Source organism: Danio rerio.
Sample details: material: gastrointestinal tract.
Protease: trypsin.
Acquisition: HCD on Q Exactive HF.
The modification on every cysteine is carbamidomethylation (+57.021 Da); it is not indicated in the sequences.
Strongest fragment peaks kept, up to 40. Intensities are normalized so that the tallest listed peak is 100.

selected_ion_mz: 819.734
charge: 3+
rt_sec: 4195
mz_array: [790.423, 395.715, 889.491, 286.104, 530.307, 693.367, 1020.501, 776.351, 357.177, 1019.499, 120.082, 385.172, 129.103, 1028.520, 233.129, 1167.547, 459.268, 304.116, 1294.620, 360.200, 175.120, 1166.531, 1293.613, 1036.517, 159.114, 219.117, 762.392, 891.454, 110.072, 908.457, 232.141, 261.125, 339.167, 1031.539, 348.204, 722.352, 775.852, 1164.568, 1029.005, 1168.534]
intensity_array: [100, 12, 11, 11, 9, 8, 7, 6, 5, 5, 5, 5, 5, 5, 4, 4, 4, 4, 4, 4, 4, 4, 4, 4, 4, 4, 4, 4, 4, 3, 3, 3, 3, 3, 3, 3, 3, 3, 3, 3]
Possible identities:
1) ESSVPIHWIDEQM(+15.99)VPYAVQGR (near certain, 99%)
Modified residues: oxidation on M13
Calculated mass: 2456.1794 Da
Explained intensity: 81%
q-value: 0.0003
Source protein: chitinase (chia.1, Q7ZVF1)
Position in protein: 310-330
Organism: Danio rerio
Residues whose order the peaks leave open: E1-S3, V4-D10
Matched peaks: y1 175.12 | y2 232.14 | y3 360.20 | y4 459.27 | y5 530.31 | y6 693.37 | y7 790.42 | y7²⁺ 395.72 | y8 889.49 | y9 1036.52 | b3 304.12 | b10 1164.57 | b11 1293.61 | y9-NH3 1019.50 | b3-H2O 286.10 | b4-H2O 385.17 | b9-H2O 1031.54 | b13-H2O²⁺ 775.85 | b13-NH3²⁺ 776.35 | PY-CO internal 233.13 | PY internal 261.13 | PIH internal 348.20 | PIHWID internal 762.39 | immonium H 110.07 | y9-NH3 13C 1020.50 | b11 13C 1294.62